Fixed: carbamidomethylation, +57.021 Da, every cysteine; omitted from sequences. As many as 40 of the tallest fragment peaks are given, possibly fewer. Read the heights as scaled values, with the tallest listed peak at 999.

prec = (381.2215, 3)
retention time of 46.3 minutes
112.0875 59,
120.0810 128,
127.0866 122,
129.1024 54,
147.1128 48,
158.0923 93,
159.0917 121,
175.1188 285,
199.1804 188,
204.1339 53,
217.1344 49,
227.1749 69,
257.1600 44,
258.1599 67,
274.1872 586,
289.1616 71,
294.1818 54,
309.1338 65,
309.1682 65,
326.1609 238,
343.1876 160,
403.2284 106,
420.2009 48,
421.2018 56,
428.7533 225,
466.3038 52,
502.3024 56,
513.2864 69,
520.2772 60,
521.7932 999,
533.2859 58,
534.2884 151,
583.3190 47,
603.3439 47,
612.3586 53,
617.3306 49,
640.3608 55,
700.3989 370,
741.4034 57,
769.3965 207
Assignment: VWRPTVEVR
Assignment confidence: confident
Could also be: -
PTMs: none
Calculated mass: 1140.6404 Da
Bonds covered: 8 of 8
Protein match: NACHT domain-containing protein (CHLRE_17g723450v5, A0A2K3CQG1)
Precursor neutral mass: 1140.643 Da
Residues whose order the peaks leave open: none
Assigned peaks:
112.0875  immonium R-NH3
158.0923  y1-NH3
159.0917  immonium W
175.1188  y1
257.1600  y2-NH3
258.1599  a2
274.1872  y2
343.1876  int(WR)
403.2284  y3
428.7533  y7²⁺
502.3024  y4
521.7932  y8²⁺
603.3439  y5
612.3586  a5
640.3608  b5
700.3989  y6

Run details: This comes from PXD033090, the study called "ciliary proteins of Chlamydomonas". Origin (species): Chlamydomonas reinhardtii. The sample: strain: 21gr (CC-1690, mt+); genotype: wild type; material: cilia. Digested with trypsin. MS instrument: Q Exactive HF | fragmentation: HCD.